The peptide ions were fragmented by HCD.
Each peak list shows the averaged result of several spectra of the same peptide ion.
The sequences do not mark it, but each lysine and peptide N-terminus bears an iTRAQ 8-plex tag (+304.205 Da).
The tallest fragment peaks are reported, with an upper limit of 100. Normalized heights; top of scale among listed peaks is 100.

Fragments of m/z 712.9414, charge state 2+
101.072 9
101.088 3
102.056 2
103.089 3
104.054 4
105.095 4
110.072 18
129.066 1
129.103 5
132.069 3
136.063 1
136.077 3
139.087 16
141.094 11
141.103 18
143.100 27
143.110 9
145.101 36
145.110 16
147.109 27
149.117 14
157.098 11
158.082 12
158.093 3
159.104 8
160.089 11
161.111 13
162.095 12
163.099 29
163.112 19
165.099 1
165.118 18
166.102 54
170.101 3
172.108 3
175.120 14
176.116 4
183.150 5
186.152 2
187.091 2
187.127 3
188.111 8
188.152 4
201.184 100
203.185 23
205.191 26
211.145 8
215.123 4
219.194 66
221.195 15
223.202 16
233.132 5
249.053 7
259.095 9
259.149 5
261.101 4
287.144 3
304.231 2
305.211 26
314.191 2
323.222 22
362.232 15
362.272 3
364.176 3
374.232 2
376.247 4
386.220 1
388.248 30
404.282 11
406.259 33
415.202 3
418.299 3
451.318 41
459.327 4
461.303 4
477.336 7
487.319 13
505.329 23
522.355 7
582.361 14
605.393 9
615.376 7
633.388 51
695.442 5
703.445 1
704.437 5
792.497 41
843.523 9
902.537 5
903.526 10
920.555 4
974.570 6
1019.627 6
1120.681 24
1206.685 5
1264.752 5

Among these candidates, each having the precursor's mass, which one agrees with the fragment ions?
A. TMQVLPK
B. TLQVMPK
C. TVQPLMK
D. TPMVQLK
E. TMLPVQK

C, peptide TVQPLMK.

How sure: very high
Assigned peaks: 451.318 [y1], 582.361 [y2], 695.442 [y3], 792.497 [y4], 920.555 [y5], 1019.627 [y6], 406.259 [b1], 505.329 [b2], 633.388 [b3], 843.523 [b5], 974.570 [b6], 903.526 [y5-17], 487.319 [b2-18], 615.376 [b3-18], 477.336 [a2], 605.393 [a3], 704.437 [p-17^2+], 101.072 [imm Q], 104.054 [imm M], 305.211 [whole tag]